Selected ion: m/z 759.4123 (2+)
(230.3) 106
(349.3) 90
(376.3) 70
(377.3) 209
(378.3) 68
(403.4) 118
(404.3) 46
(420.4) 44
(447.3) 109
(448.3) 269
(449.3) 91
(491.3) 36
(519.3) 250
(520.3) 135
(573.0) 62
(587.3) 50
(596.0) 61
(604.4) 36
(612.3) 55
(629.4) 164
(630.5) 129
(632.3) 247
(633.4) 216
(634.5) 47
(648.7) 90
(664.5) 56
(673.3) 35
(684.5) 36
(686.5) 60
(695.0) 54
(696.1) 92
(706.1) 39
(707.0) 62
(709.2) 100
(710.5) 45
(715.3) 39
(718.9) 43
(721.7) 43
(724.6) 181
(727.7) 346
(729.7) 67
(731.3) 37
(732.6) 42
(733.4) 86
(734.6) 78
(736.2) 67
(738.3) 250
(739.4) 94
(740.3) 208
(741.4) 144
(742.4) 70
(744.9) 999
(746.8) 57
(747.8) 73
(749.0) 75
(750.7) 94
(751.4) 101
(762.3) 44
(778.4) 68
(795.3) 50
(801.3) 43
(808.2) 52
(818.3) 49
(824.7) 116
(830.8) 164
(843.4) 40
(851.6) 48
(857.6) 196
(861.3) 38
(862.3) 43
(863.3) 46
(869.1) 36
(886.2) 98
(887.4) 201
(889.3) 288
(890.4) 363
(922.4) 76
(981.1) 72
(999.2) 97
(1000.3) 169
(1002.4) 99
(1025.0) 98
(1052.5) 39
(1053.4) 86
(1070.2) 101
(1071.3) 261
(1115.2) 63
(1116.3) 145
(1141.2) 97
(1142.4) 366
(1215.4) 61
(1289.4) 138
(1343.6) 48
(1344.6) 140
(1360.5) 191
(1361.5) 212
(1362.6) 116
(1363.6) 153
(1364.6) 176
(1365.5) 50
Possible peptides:
1) (tmt)-FAALEQPEVER - 99%
Modifications: a TMT 6/10/11-plex tag on the N-terminus
Elemental formula: C65[13C]4H109N16[15N]O21
Calculated monoisotopic mass: 1516.8088 Da
Mass error: +0.8 ppm
Explained intensity: 16%
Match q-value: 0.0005
Protein match: Microtubule-associated protein 2 (MAP2, P11137)
Ion assignments:
349.3 a1
377.3 b1
378.3 b1 M+1
403.4 y3
420.4 a2
448.3 b2
449.3 b2 M+1
491.3 a3
519.3 b3
604.4 a4
612.3 y5-NH3
629.4 y5
632.3 b4
750.7 precursor-H2O^2
1052.5 y9-H2O

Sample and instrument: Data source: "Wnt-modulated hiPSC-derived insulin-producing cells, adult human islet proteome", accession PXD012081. Material from Homo sapiens was analysed. The sample: run type: fraction series; material: hiPSC-derived pancreatic endocrine cells and adult pancreatic islets (mixed in TMT pool); extract: basic pH reversed-phase peptide fraction. For digestion, trypsin was used. Measured on Orbitrap Fusion (CID). Expect fragment mass errors of up to 0.5 m/z.